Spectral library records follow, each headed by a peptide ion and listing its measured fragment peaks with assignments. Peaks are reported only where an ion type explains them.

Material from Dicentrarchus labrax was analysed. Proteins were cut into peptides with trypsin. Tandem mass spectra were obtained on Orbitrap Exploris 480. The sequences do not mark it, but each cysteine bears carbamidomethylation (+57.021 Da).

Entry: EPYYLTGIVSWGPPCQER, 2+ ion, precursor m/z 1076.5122
136.0758	100	Imm-Y
155.0819	9	GP internal
159.0922	11	Imm-W
175.1188	21	y1
233.1291	9	PY-CO internal
261.1245	11	PY internal
299.1385	28	YY-CO internal
327.1341	10	YY internal
372.1548	22	b3-H2O
390.1653	10	b3
424.1880	18	PYY internal
525.2350	8	a4
535.2195	35	b4-H2O
537.2706	8	PYYL internal
553.2321	12	b4
638.3190	9	a5
648.3055	23	b5-H2O
666.3177	11	b5
749.3502	18	b6-H2O
786.3544	55	y6
806.3749	9	b7-H2O
824.3857	9	b7
826.3628	10	y7-NH3
843.3798	74	y7
919.4541	9	b8-H2O
937.4672	8	b8
1029.4622	34	y8
1116.4911	91	y9
1215.5579	77	y10
1328.6351	16	y11
1385.6649	66	y12
1486.7157	67	y13
1599.7836	33	y14
1762.8768	15	y15
Conf.: confident

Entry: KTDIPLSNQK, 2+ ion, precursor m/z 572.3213
129.1022	73	y1-H2O
130.0864	6	y1-NH3
147.1130	10	y1
202.0824	2	SN internal
211.1448	2	IP internal
212.1394	4	b2-H2O
213.1230	4	b2-NH3
230.1498	8	b2
257.1611	3	y2-H2O
258.1442	6	y2-NH3
275.1716	3	y2
298.1767	2	PLS internal
327.1671	5	b3-H2O
328.1494	7	b3-NH3
345.1764	14	b3
372.1910	4	y3-NH3
389.2144	8	y3
430.2654	15	a4
440.2484	5	b4-H2O
441.2334	3	b4-NH3
458.2609	18	b4
459.2173	2	y4-NH3
476.2461	14	y4
540.2774	7	PLSNQ internal
555.3085	2	b5
563.8141	12	p-NH3 2+
589.3325	5	y5
669.3587	13	y6-NH3
686.3832	100	y6
755.4309	2	b7
799.4693	16	y7
869.4662	3	b8
897.4723	2	y8-NH3
914.4942	23	y8
980.5126	2	b9-NH3
997.5322	7	b9
1015.5436	29	y9
Conf.: confident

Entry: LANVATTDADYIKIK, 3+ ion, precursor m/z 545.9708
129.1023	57	y1-H2O
130.0862	17	y1-NH3
136.0758	100	Imm-Y
147.1130	27	y1
157.1336	44	a2
185.1284	26	b2
242.1863	7	y2-H2O
260.1968	10	y2
271.1769	6	a3
285.1568	14	ANV internal
299.1722	14	b3
388.2912	14	y3
584.3224	7	y10 2+
619.8392	8	y11 2+
664.4431	7	y5
850.5078	12	y7
965.5325	12	y8
1066.5796	16	y9
1167.6261	18	y10
1238.6606	15	y11
Conf.: confident